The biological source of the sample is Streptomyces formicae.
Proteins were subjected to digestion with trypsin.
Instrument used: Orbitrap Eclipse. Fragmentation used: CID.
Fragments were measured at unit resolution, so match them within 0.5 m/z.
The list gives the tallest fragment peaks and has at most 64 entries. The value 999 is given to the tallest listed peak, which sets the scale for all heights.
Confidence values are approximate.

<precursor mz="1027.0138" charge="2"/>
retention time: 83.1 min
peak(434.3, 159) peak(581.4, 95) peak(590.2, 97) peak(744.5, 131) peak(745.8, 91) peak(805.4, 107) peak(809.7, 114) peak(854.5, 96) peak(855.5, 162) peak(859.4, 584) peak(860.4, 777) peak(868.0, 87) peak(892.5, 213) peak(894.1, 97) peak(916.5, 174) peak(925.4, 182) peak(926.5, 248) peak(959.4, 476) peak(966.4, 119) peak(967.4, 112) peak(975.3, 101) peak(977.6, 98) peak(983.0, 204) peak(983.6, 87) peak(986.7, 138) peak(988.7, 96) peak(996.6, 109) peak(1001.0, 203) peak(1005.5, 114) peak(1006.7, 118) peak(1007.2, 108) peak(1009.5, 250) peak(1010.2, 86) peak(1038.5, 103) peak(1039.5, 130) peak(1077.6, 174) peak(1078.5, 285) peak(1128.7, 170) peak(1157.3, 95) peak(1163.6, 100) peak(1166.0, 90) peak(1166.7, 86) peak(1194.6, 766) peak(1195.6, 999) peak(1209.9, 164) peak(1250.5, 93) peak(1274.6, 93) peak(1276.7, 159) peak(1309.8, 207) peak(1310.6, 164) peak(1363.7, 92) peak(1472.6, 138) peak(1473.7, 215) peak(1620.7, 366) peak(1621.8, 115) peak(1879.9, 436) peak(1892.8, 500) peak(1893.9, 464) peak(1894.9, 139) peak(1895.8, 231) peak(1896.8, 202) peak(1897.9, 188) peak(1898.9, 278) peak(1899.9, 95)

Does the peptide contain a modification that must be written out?
Yep: a TMTpro tag on the N-terminus.

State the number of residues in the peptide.
Number of residues: 16.

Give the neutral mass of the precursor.
Taking the proton mass 1.00728 off the m/z and then multiplying by 2 gives 2052.013 Da.

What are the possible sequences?
* (tmtpro)-EFYDGVIFSTGATADR, confident, 99%

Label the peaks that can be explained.
y6	590.2
y9	925.4
y10	1038.5
y12	1194.6
y13	1309.8
y14	1472.6
b1	434.3
b2	581.4
b3	744.5
b4	859.4
b5	916.5
b7	1128.7
y13 M+1	1310.6

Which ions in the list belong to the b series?
b1, b2, b3, b4, b5 and b7.

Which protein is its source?
ferredoxin--NADP(+) reductase (KY5_0475c, A0A291Q1U0), residues 95 to 110.

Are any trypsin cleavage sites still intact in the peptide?
No missed cleavages.